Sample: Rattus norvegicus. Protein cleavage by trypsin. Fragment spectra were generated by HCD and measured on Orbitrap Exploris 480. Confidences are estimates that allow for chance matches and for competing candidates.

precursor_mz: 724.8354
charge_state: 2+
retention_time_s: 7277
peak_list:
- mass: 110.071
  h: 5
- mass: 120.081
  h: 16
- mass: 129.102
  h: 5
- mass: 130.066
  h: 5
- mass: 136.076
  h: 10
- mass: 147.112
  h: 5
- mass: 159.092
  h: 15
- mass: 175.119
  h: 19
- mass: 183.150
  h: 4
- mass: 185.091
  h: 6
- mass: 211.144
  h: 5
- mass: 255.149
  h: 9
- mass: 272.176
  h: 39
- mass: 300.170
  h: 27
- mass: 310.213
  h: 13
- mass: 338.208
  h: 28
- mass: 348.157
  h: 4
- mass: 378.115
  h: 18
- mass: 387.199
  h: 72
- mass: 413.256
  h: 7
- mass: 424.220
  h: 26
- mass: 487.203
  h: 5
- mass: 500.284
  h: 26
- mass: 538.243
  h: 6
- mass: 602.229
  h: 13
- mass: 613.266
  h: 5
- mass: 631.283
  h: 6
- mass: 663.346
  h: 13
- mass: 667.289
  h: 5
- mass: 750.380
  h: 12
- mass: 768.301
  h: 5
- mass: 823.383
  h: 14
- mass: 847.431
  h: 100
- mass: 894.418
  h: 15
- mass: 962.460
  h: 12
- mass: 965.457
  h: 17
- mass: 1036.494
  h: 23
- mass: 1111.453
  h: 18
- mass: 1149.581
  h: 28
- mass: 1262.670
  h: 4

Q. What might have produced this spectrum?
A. [-17.0265]-QLIC[+45.9877]DPSYIPDR
Certainty: 0.99

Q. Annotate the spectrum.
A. y1+ +R at 175.119, y3+ +PD at 387.199, y4+ +I at 500.284, y5+ +Y at 663.346, y6+ +S at 750.380, y7+ +P at 847.431, y7++ at 424.220, y8+ +D at 962.460, y9+ +C[+45.9877] at 1111.453, b3+ +[-17.0265]-QLI at 338.208, b4+ +C[+45.9877] at 487.203, b5+ +D at 602.229, b7-H2O+ at 768.301, a3+ at 310.213, int IP-CO at 183.150, int PS at 185.091, int IP at 211.144, int PSY at 348.157, int IC[+45.9877]D at 378.115, immonium Y at 136.076
Probable co-eluting peptide: WLLAAAGVEFDEK, charge 2, m/z 724.88; its peaks: y1+ at 147.112, b2+ at 300.170, b3+ at 413.256, y5+ at 667.289, y7+ at 823.383, y8+ at 894.418, y9+ at 965.457, y10+ at 1036.494, y11+ at 1149.581, y12+ at 1262.670